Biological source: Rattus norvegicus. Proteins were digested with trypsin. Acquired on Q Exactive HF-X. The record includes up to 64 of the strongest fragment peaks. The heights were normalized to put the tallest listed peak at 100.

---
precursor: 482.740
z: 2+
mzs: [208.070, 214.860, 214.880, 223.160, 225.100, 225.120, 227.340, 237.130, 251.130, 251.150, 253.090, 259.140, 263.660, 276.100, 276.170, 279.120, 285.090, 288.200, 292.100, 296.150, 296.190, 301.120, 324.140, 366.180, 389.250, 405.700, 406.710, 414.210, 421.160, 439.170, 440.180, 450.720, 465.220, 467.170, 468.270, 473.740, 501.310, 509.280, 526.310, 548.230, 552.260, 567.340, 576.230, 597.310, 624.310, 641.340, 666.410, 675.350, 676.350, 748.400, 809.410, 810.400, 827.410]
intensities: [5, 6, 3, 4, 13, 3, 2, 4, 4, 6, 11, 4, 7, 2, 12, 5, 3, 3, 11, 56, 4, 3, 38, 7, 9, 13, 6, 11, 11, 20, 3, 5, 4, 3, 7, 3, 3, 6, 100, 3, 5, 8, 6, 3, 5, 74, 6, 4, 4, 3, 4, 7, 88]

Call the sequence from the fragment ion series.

The precursor at m/z 482.740 with charge 2+ has a neutral mass of 963.465 Da.

Take water plus a proton (19.018) as the start and read the y series from the C-terminus:
y2 276.170: +257.152 = maybe E + K, or R + T; order not shown
y3 389.250: +113.080 = L/I
y4 526.310: +137.060 = H
y5 641.340: +115.030 = D
y6 827.410: +186.070 = W
The last y ion falls 137.06 short of MH+, which corresponds to H

For the b series, read from the N-terminus and start from a proton (1.007):
b2 324.140: +323.133 = maybe H + W; order not shown
b3 439.170: +115.030 = D
b4 576.230: +137.060 = H
Subtracting water and the last b ion from MH+: 370.23 = unidentified residues

Combined: HWDHL<257.152>. These steps give only the mass of each gap. L = Leu or Ile.

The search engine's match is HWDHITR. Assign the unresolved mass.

257.152 Da is TR, whose residues add up to 257.149.
Its calculated mass is 963.467 Da, and the precursor gives 963.465.

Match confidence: 98%
Ions assigned: 526.310: y(4) | 827.410: y(6) | 641.340: y(5) | 296.150: a(2) | 324.140: b(2) | 439.170: b(3) | 405.700: y(6)-NH3++ | 276.170: y(2) | 414.210: y(6)++ | 421.160: b(3)-H2O | 389.250: y(3) | 810.400: y(6)-NH3 | 263.660: y(4)++ | 576.230: b(4) | 509.280: y(4)-NH3 | 251.150: int(HI) | 624.310: y(5)-NH3 | 259.140: y(2)-NH3 | 809.410: y(6)-H2O | 473.740: parent-H2O++